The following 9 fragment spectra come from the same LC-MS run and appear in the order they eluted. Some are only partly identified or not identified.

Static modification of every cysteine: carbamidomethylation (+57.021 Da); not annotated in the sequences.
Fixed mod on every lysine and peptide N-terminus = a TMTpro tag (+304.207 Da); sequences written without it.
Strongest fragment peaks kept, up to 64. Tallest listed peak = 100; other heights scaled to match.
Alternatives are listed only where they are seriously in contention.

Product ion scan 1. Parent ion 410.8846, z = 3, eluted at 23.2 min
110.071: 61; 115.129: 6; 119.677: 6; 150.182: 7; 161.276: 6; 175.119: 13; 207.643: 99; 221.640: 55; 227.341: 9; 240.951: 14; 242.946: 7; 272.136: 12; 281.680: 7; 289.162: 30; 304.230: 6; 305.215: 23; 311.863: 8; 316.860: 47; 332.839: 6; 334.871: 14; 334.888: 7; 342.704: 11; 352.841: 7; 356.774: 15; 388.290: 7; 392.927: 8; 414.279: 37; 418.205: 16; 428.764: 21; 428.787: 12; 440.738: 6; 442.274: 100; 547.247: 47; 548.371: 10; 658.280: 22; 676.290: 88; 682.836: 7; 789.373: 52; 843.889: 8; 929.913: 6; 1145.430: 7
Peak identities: 110.071 imm H, 175.119 y1, 221.640 b1 2+, 272.136 y2-NH3, 289.162 y2, 305.215 tag ion, 342.704 b3 2+, 414.279 a1, 418.205 y3, 442.274 b1, 547.247 y4, 658.280 y5-H2O, 676.290 y5, 789.373 y6
Peptide call: HLEEENR 99%
Observed mass: 1229.632 Da

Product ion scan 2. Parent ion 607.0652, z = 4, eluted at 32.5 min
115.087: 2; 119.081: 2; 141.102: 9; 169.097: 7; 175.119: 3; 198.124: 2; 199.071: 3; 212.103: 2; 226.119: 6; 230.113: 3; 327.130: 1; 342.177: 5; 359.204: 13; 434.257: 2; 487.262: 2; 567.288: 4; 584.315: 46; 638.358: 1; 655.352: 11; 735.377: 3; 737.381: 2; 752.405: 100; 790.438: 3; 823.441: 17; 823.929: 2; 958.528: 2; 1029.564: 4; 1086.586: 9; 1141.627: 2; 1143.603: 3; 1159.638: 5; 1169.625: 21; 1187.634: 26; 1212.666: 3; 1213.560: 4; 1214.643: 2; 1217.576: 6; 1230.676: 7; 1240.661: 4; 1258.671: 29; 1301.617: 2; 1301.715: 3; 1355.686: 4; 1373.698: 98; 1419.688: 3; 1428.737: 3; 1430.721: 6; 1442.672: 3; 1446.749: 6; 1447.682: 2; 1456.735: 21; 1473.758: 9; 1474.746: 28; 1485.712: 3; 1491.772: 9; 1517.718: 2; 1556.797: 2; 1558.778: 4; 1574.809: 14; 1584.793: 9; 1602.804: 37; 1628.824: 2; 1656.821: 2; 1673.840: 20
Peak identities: 141.102 internal-PA-CO, 169.097 internal-PA, 175.119 y1, 198.124 internal-PQ-CO, 212.103 internal-TQ-H2O, 226.119 internal-PQ, 230.113 internal-TQ, 342.177 y3-NH3, 359.204 y3, 434.257 b1, 487.262 y4, 567.288 y5-NH3, 584.315 y5, 655.352 y6, 735.377 y7-NH3, 752.405 y7, 790.438 b4, 823.441 y8, 958.528 b6, 1029.564 b7, 1086.586 b8, 1159.638 a9, 1169.625 b9-H2O, 1187.634 b9, 1230.676 a10, 1240.661 b10-H2O, 1258.671 b10, 1355.686 b11-H2O, 1373.698 b11, 1446.749 a12, 1456.735 b12-H2O, 1474.746 b12, 1574.809 a13, 1584.793 b13-H2O, 1602.804 b13, 1656.821 b14-NH3, 1673.840 b14
Peptide call: EAERPAAGTADTQAPAPQPSR 99%
Observed mass: 2424.232 Da

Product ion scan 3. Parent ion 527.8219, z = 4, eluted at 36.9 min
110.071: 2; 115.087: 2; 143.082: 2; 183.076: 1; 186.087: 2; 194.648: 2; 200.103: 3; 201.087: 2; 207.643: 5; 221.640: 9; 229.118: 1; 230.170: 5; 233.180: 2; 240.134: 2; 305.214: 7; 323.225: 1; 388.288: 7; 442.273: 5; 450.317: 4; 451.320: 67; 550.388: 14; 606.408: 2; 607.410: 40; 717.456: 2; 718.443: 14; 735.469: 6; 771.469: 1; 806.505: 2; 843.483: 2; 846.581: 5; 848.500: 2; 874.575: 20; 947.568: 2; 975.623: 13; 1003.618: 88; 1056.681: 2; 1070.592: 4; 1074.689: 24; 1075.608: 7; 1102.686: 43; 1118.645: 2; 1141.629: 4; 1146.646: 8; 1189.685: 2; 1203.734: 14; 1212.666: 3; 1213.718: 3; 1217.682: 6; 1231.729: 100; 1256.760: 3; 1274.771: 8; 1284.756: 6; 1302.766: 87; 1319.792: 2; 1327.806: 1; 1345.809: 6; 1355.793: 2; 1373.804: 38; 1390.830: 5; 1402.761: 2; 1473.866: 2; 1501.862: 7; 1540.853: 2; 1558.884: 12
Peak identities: 110.071 imm H, 115.087 internal-AA-CO, 143.082 internal-AA, 183.076 internal-EA-H2O, 186.087 internal-QG, 200.103 internal-AQ, 201.087 internal-EA, 221.640 b1 2+, 229.118 internal-EV, 305.214 tag ion, 442.273 b1, 451.320 y1, 550.388 y2, 607.410 y3, 717.456 y4-H2O, 718.443 y4-NH3, 735.469 y4, 806.505 y5, 846.581 a2, 874.575 b2, 975.623 a3, 1003.618 b3, 1074.689 a4, 1102.686 b4, 1203.734 a5, 1213.718 b5-H2O, 1231.729 b5, 1274.771 a6, 1284.756 b6-H2O, 1302.766 b6, 1345.809 a7, 1355.793 b7-H2O, 1373.804 b7, 1473.866 a8, 1501.862 b8, 1558.884 b9
Peptide call: HKEVEAAQGVK 99%
Observed mass: 2107.258 Da

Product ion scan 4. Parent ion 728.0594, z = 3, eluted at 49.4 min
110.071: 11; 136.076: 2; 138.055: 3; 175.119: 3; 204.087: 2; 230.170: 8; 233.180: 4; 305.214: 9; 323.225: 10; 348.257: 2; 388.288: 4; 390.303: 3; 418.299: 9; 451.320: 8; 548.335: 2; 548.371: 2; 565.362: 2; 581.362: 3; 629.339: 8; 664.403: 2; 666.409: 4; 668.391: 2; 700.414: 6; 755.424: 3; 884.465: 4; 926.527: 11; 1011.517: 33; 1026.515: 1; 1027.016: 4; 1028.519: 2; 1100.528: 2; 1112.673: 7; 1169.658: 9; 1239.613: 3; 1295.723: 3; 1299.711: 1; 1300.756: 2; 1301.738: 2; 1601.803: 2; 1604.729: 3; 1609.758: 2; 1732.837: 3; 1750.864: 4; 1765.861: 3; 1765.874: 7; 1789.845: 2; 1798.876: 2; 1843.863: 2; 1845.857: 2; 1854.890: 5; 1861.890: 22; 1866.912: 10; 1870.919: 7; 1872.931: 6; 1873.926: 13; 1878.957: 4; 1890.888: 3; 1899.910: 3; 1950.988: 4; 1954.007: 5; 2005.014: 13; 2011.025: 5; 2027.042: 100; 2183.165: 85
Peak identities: 136.076 imm Y, 305.214 tag ion, 390.303 a1, 418.299 b1, 451.320 y1, 548.335 y2-NH3, 565.362 y2, 581.362 b2, 666.409 y3, 668.391 b3, 755.424 b4, 884.465 b5, 926.527 y5, 1169.658 y7, 1239.613 b8-NH3, 1601.803 y11
Peptide call: LYSSEESRPYTNK 90%
Source protein: Cyclin-dependent kinase 13 (Cdk13, A0A8I6AEX0); Observed mass: 2181.156 Da

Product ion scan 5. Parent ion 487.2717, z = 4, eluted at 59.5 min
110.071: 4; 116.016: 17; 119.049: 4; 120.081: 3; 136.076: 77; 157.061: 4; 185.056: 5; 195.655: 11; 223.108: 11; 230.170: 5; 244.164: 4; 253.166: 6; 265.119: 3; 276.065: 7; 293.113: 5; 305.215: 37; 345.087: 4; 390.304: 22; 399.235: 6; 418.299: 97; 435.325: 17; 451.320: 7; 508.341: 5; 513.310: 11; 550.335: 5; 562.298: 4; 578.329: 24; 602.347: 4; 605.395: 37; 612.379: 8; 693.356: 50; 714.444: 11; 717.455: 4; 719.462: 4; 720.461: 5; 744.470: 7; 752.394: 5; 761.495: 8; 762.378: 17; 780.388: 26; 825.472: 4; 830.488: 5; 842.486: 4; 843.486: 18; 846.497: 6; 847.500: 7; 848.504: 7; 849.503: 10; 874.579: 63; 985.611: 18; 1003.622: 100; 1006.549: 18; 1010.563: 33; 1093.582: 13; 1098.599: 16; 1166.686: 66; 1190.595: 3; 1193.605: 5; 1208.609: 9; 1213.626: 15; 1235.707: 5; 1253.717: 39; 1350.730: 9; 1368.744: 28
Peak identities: 136.076 imm Y, 265.119 internal-YE-CO, 276.065 internal-CD, 293.113 internal-YE, 305.215 tag ion, 390.304 a1, 399.235 internal-EIR, 418.299 b1, 451.320 y1, 508.341 y2, 550.335 a2, 562.298 internal-YEIR, 578.329 b2, 605.395 y3, 693.356 b3, 744.470 y4-NH3, 752.394 a4, 761.495 y4, 762.378 b4-H2O, 780.388 b4, 874.579 y5, 985.611 y6-H2O, 1003.622 y6, 1166.686 y7, 1235.707 y8-H2O, 1253.717 y8, 1350.730 y9-H2O, 1368.744 y9
Peptide call: LCDSYEIRPGK 99%
Observed mass: 1945.058 Da

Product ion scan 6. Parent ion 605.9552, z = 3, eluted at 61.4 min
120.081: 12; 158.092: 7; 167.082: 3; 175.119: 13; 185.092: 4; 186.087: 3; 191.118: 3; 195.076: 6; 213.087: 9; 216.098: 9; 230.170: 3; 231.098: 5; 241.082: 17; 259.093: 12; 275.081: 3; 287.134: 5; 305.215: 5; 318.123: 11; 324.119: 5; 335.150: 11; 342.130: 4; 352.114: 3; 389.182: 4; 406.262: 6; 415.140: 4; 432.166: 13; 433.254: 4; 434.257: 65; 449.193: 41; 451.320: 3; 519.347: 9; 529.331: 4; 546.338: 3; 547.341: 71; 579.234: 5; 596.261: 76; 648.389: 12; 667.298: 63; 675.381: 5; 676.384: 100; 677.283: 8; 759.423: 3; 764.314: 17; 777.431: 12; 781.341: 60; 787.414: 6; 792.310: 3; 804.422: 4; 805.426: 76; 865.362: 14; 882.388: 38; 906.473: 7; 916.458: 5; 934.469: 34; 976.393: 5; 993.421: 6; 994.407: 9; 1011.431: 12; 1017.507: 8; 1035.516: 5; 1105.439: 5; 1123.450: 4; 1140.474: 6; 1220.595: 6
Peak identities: 120.081 imm F, 158.092 y1-NH3, 175.119 y1, 186.087 internal-NA, 213.087 internal-ET-H2O, 216.098 internal-TN, 231.098 internal-ET, 241.082 internal-EE-H2O, 259.093 internal-EE, 275.081 internal-NC, 287.134 internal-TNA, 305.215 tag ion, 318.123 y2-NH3, 335.150 y2, 406.262 a1, 432.166 y3-NH3, 434.257 b1, 449.193 y3, 519.347 a2, 529.331 b2-H2O, 547.341 b2, 579.234 y4-NH3, 596.261 y4, 648.389 a3, 667.298 y5, 676.384 b3, 764.314 y6-NH3, 777.431 a4, 781.341 y6, 787.414 b4-H2O, 805.426 b4, 865.362 y7-NH3, 882.388 y7, 906.473 a5, 916.458 b5-H2O, 934.469 b5, 993.421 y8-H2O, 994.407 y8-NH3, 1011.431 y8, 1017.507 b6-H2O, 1035.516 b6, 1123.450 y9-NH3, 1140.474 y9, 1220.595 b8
Peptide call: ELEEETNAFNCR 99%
Source protein: Septin-8 (Septin8, B0BNF1); Observed mass: 1814.844 Da

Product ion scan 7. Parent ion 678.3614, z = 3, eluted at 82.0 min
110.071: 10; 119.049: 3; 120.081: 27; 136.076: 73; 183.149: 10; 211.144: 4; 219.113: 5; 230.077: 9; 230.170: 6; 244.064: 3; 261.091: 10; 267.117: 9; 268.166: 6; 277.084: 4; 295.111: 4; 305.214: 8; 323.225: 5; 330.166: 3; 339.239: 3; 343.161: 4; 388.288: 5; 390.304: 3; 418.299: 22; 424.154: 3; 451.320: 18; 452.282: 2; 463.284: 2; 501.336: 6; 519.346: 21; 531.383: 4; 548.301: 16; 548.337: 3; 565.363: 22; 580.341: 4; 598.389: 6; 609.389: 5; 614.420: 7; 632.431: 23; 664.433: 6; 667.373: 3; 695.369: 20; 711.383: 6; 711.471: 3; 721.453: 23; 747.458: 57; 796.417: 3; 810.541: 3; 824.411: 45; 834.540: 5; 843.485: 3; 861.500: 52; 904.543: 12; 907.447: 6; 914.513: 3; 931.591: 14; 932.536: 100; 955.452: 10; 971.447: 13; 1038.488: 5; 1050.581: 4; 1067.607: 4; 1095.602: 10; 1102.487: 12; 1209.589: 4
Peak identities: 120.081 imm F, 268.166 internal-PLG, 305.214 tag ion, 424.154 internal-FEM(ox), 451.320 y1, 548.301 b3, 548.337 y2-NH3, 565.363 y2, 664.433 y3, 667.373 a4, 695.369 b4, 721.453 y4, 796.417 a5, 824.411 b5, 834.540 y5, 907.447 b6-CH4SO, 931.591 y6, 971.447 b6, 1038.488 b7-CH4SO, 1102.487 b7
Peptide call: GGEFEM(ox)MPLGVNK 65%; alternatively GGEFEMM(ox)PLGVNK 35%
Source protein: Murinoglobulin-1 (Mug1, Q03626); Observed mass: 2032.062 Da

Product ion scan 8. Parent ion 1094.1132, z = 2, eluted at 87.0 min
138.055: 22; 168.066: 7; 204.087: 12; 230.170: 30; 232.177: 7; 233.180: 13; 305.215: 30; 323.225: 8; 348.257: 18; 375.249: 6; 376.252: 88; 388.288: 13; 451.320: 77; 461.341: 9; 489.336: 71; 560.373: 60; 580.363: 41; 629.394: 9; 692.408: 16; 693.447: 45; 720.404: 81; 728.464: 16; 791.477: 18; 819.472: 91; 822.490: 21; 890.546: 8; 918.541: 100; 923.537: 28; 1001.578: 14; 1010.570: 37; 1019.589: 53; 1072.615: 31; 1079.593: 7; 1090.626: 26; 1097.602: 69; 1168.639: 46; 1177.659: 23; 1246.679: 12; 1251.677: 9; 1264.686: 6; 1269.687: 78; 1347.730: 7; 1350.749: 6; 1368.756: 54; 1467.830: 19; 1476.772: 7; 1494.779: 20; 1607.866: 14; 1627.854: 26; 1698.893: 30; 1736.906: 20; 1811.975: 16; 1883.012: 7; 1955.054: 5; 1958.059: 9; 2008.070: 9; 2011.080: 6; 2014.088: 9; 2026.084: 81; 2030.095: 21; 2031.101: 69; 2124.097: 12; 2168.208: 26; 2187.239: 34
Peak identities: 305.215 tag ion, 348.257 a1, 376.252 b1, 451.320 y1, 461.341 a2, 489.336 b2, 560.373 b3, 580.363 y2, 692.408 a4, 693.447 y3, 720.404 b4, 791.477 a5, 819.472 b5, 822.490 y4, 890.546 a6, 918.541 b6, 923.537 y5, 1001.578 b7-H2O, 1010.570 y6, 1019.589 b7, 1072.615 b8-H2O, 1079.593 y7-H2O, 1090.626 b8, 1097.602 y7, 1168.639 y8, 1177.659 b9, 1246.679 b10-H2O, 1251.677 y9-H2O, 1264.686 b10, 1269.687 y9, 1347.730 b11-H2O, 1350.749 y10-H2O, 1368.756 y10, 1467.830 y11, 1476.772 b12-H2O, 1494.779 b12, 1607.866 b13, 1627.854 y12, 1698.893 y13, 1736.906 b14, 1811.975 y14
Peptide call: AIACVVTASSTELEK 99%
Source protein: Ecm29 proteasome adaptor and scaffold (Ecpas, A0A8I6A123); Observed mass: 2186.212 Da

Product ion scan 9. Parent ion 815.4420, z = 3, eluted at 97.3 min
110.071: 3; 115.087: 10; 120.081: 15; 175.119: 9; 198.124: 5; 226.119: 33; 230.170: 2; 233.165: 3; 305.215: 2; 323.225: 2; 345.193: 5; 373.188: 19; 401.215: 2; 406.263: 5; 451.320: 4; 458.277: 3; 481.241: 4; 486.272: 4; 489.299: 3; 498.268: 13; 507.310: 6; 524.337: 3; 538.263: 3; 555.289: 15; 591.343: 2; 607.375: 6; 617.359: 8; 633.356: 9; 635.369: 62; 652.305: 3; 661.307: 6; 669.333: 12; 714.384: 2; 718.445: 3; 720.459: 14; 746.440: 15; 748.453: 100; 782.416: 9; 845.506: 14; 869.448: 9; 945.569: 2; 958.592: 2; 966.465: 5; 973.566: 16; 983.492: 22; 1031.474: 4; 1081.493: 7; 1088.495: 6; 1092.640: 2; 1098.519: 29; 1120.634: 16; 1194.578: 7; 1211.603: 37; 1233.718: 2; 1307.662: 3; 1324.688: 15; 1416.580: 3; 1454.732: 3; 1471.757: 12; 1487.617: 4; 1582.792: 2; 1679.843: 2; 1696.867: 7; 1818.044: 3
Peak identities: 120.081 imm F, 175.119 y1, 198.124 internal-PQ-CO, 226.119 internal-PQ, 305.215 tag ion, 373.188 internal-PQF, 401.215 y3, 406.263 b1, 481.241 y4-NH3, 486.272 internal-IPQF, 489.299 b2-H2O, 498.268 y4, 507.310 b2, 538.263 y5-NH3, 555.289 y5, 607.375 a3, 617.359 b3-H2O, 635.369 b3, 652.305 y6-NH3, 669.333 y6, 714.384 internal-PQFILD, 720.459 a4, 748.453 b4, 782.416 y7, 845.506 b5, 869.448 y8, 945.569 a6, 966.465 y9-NH3, 973.566 b6, 983.492 y9, 1081.493 y10-NH3, 1092.640 a7, 1098.519 y10, 1120.634 b7, 1194.578 y11-NH3, 1211.603 y11, 1233.718 b8, 1307.662 y12-NH3, 1324.688 y12, 1454.732 y13-NH3, 1471.757 y13, 1582.792 y14-NH3, 1679.843 y15-NH3, 1696.867 y15
Peptide call: TTQIPQFILDNSLNGPPER 99%
Source protein: RNA helicase (Dhx57, A0A0G2JZH9); Observed mass: 2443.304 Da

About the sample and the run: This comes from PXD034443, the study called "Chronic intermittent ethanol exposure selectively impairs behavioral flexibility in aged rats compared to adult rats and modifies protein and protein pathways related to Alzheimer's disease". The biological source of the sample is Rattus norvegicus. Conditions of this sample: material: hippocampus; time: young adult (8 weeks old at start); tmt mix: ethanol gavage and water gavage rats; fraction: 5. The sample was digested using trypsin. Note that the instrument was Q Exactive HF.